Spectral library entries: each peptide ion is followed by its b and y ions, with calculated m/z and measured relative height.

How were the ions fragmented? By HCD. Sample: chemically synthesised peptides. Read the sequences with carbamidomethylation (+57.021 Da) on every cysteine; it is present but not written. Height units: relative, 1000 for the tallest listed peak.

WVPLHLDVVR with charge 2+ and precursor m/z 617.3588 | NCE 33
- 175.119/108 = y1
- 274.187/17 = y2
- 286.155/110 = b2
- 369.716/788 = y6^2+
- 373.256/123 = y3
- 383.208/8 = b3
- 426.259/155 = y7^2+
- 474.785/1000 = y8^2+
- 488.283/136 = y4
- 524.319/57 = y9^2+
- 601.367/284 = y5
- 633.351/3 = b5
- 738.426/315 = y6
- 851.510/93 = y7
- 948.562/887 = y8
- 1047.631/7 = y9
- 1059.599/7 = b9

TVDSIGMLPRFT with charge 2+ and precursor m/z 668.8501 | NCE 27
- 120.066/12 = y1
- 201.123/211 = b2
- 267.134/11 = y2
- 316.150/125 = b3
- 403.182/130 = b4
- 423.235/18 = y3
- 467.763/7 = y8^2+
- 516.266/28 = b5
- 520.288/356 = y4
- 535.787/7 = b10^2+
- 573.288/14 = b6
- 609.321/8 = b11^2+
- 633.372/173 = y5
- 704.328/28 = b7
- 764.412/141 = y6
- 817.412/21 = b8
- 821.434/1000 = y7
- 934.518/132 = y8
- 1021.550/152 = y9
- 1070.566/12 = b10
- 1136.577/509 = y10
- 1235.645/6 = y11

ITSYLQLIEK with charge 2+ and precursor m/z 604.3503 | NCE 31
- 147.113/172 = y1
- 215.139/706 = b2
- 276.155/114 = y2
- 302.171/67 = b3
- 389.239/96 = y3
- 453.768/30 = y7^2+
- 465.234/35 = b4
- 502.324/108 = y4
- 547.808/48 = y9^2+
- 630.382/191 = y5
- 706.377/36 = b6
- 743.466/254 = y6
- 906.529/245 = y7
- 993.562/1000 = y8
- 1094.609/392 = y9

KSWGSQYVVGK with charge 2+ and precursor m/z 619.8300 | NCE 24
- 147.113/163 = y1
- 204.134/578 = y2
- 216.134/173 = b2
- 303.203/353 = y3
- 402.214/57 = b3
- 402.271/56 = y4
- 468.732/61 = b8^2+
- 512.267/497 = y9^2+
- 518.267/23 = b9^2+
- 555.783/53 = y10^2+
- 565.334/45 = y5
- 674.326/31 = b6
- 780.425/61 = y7
- 837.446/322 = y8
- 936.457/353 = b8
- 1023.526/820 = y9
- 1035.526/478 = b9
- 1092.547/195 = b10
- 1110.558/1000 = y10

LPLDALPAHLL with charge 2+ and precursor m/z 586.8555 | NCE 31
- 211.144/583 = b2
- 245.186/175 = y2
- 324.228/95 = b3
- 382.245/208 = y3
- 439.255/193 = b4
- 464.766/698 = b9^2+
- 510.292/291 = b5
- 530.313/617 = y10^2+
- 550.335/1000 = y5
- 623.376/199 = b6
- 663.419/247 = y6
- 734.456/212 = y7
- 791.466/277 = b8
- 849.483/546 = y8
- 928.525/102 = b9
- 962.567/309 = y9
- 1059.620/110 = y10

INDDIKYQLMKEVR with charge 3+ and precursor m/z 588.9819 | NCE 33
- 175.119/140 = y1
- 228.134/172 = b2
- 266.166/18 = y4^2+
- 274.187/381 = y2
- 331.686/34 = y5^2+
- 343.161/45 = b3
- 388.228/30 = y6^2+
- 403.230/154 = y3
- 431.719/12 = b7^2+
- 452.258/27 = y7^2+
- 458.188/126 = b4
- 495.748/7 = b8^2+
- 531.325/246 = y4
- 533.789/181 = y8^2+
- 571.272/31 = b5
- 597.837/449 = y9^2+
- 654.379/400 = y10^2+
- 662.365/291 = y5
- 699.367/9 = b6
- 711.892/242 = y11^2+
- 746.379/17 = b12^2+
- 769.406/608 = y12^2+
- 775.449/259 = y6
- 826.427/1000 = y13^2+
- 862.430/18 = b7
- 903.508/289 = y7
- 990.489/38 = b8
- 1066.571/498 = y8
- 1103.573/10 = b9
- 1194.666/143 = y9
- 1234.614/5 = b10
- 1307.750/10 = y10
- 1422.777/6 = y11

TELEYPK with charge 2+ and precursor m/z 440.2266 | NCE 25
- 147.113/24 = y1
- 231.098/499 = b2
- 244.166/298 = y2
- 325.181/28 = y5^2+
- 344.182/31 = b3
- 389.703/4 = y6^2+
- 407.229/159 = y3
- 473.224/20 = b4
- 536.271/162 = y4
- 636.288/5 = b5
- 649.356/1000 = y5
- 778.398/184 = y6

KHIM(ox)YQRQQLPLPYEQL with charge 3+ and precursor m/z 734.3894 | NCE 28
- 132.102/62 = y1
- 260.160/102 = y2
- 615.314/58 = b9^2+
- 649.319/97 = y5
- 671.856/334 = b10^2+
- 720.382/169 = b11^2+
- 776.924/1000 = b12^2+
- 825.451/52 = b13^2+
- 906.983/240 = b14^2+
- 971.504/273 = b15^2+
- 1035.533/47 = b16^2+

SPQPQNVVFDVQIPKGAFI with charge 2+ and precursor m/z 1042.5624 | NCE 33
- 185.092/74 = b2
- 313.151/104 = b3
- 535.324/54 = y5
- 632.377/1000 = y6
- 745.461/122 = y7
- 751.373/82 = b7
- 850.442/68 = b8
- 886.491/38 = y16^2+
- 972.588/62 = y9
- 997.510/32 = b9
- 1087.615/50 = y10
- 1112.537/78 = b10
- 1234.683/120 = y11
- 1333.751/135 = y12
- 1771.974/70 = y16

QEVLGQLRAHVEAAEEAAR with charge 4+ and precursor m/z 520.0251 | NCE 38
- 159.100/11 = y3^2+
- 175.119/475 = y1
- 246.156/195 = y2
- 258.108/105 = b2
- 317.193/662 = y3
- 357.177/41 = b3
- 437.225/11 = y12^3+
- 446.236/970 = y4
- 536.613/105 = y15^3+
- 541.765/13 = y10^2+
- 566.815/10 = b10^2+
- 574.308/77 = y16^3+
- 575.278/660 = y5
- 577.283/13 = y11^2+
- 646.315/706 = y6
- 655.334/46 = y12^2+
- 655.341/46 = b6
- 711.876/129 = y13^2+
- 717.353/1000 = y7
- 775.905/66 = y14^2+
- 804.416/633 = y15^2+
- 846.395/689 = y8
- 860.958/259 = y16^2+
- 945.464/147 = y9
- 995.563/13 = b9
- 1082.522/31 = y10
- 1153.560/32 = y11